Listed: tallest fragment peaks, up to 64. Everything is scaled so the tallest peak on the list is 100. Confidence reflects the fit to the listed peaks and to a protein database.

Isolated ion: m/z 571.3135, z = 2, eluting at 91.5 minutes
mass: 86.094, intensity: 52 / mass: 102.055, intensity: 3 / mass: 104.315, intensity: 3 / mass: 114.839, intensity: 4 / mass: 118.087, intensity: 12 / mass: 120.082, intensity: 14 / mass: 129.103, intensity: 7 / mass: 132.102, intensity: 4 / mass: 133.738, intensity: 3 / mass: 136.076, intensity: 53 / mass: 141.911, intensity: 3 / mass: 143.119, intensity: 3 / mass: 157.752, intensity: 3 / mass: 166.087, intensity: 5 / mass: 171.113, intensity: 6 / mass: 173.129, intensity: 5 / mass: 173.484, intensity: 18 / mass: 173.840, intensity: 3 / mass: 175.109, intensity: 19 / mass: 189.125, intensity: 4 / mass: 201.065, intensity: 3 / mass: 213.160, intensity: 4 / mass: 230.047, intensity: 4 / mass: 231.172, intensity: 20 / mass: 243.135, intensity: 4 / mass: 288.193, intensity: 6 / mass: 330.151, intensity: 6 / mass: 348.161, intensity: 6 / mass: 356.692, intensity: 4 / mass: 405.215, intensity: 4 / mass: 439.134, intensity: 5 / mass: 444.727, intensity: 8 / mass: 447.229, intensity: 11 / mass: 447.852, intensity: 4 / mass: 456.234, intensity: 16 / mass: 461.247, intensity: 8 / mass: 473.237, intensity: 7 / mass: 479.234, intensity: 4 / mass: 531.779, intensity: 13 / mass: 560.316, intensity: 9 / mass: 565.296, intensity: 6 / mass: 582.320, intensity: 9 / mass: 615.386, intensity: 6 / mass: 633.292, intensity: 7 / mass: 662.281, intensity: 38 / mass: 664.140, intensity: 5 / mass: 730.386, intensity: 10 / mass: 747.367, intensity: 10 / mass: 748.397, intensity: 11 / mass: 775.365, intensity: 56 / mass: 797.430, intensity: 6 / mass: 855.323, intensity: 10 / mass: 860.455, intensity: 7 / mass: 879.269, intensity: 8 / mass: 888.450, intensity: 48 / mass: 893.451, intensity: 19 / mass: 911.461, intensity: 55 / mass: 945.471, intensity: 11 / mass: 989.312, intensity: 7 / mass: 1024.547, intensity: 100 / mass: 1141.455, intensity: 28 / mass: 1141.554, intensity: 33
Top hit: VM[Oxidation]TLVSTYLV
P(correct): 0.99
Molecular formula: C52H88N10O16S | Error: +2.1 ppm | Bond coverage: 6 of 9 | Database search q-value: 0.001 | Taxon: Homo sapiens | Measured neutral mass: 1140.612 Da
Matched peaks:
mass: 86.094, intensity: 52, ion: ? / mass: 102.055, intensity: 3, ion: ? / mass: 104.315, intensity: 3, ion: ? / mass: 114.839, intensity: 4, ion: ? / mass: 118.087, intensity: 12, ion: y1 / mass: 120.082, intensity: 14, ion: ? / mass: 129.103, intensity: 7, ion: ? / mass: 132.102, intensity: 4, ion: ? / mass: 133.738, intensity: 3, ion: ? / mass: 136.076, intensity: 53, ion: immonium Y / mass: 141.911, intensity: 3, ion: ? / mass: 143.119, intensity: 3, ion: ? / mass: 157.752, intensity: 3, ion: ? / mass: 166.087, intensity: 5, ion: ? / mass: 171.113, intensity: 6, ion: ? / mass: 173.129, intensity: 5, ion: ? / mass: 173.484, intensity: 18, ion: ? / mass: 173.840, intensity: 3, ion: ? / mass: 175.109, intensity: 19, ion: ? / mass: 189.125, intensity: 4, ion: ? / mass: 201.065, intensity: 3, ion: ? / mass: 213.160, intensity: 4, ion: y2-H2O / mass: 230.047, intensity: 4, ion: ? / mass: 231.172, intensity: 20, ion: y2 / mass: 243.135, intensity: 4, ion: ? / mass: 288.193, intensity: 6, ion: ? / mass: 330.151, intensity: 6, ion: b3-H2O / mass: 348.161, intensity: 6, ion: b3 / mass: 356.692, intensity: 4, ion: ? / mass: 405.215, intensity: 4, ion: ? / mass: 439.134, intensity: 5, ion: ? / mass: 444.727, intensity: 8, ion: ? / mass: 447.229, intensity: 11, ion: ? / mass: 447.852, intensity: 4, ion: ? / mass: 456.234, intensity: 16, ion: ? / mass: 461.247, intensity: 8, ion: b4 / mass: 473.237, intensity: 7, ion: ? / mass: 479.234, intensity: 4, ion: ? / mass: 531.779, intensity: 13, ion: ? / mass: 560.316, intensity: 9, ion: b5 / mass: 565.296, intensity: 6, ion: ? / mass: 582.320, intensity: 9, ion: y5 / mass: 615.386, intensity: 6, ion: ? / mass: 633.292, intensity: 7, ion: ? / mass: 662.281, intensity: 38, ion: ? / mass: 664.140, intensity: 5, ion: ? / mass: 730.386, intensity: 10, ion: b7-H2O / mass: 747.367, intensity: 10, ion: ? / mass: 748.397, intensity: 11, ion: b7 / mass: 775.365, intensity: 56, ion: ? / mass: 797.430, intensity: 6, ion: ? / mass: 855.323, intensity: 10, ion: ? / mass: 860.455, intensity: 7, ion: ? / mass: 879.269, intensity: 8, ion: ? / mass: 888.450, intensity: 48, ion: ? / mass: 893.451, intensity: 19, ion: b8-H2O / mass: 911.461, intensity: 55, ion: b8 / mass: 945.471, intensity: 11, ion: ? / mass: 989.312, intensity: 7, ion: ? / mass: 1024.547, intensity: 100, ion: b9 / mass: 1141.455, intensity: 28, ion: ? / mass: 1141.554, intensity: 33, ion: ?

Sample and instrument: Organism of origin: Homo sapiens. A protease was not used on the sample before the peptides were measured. The measurements were made on Orbitrap Fusion.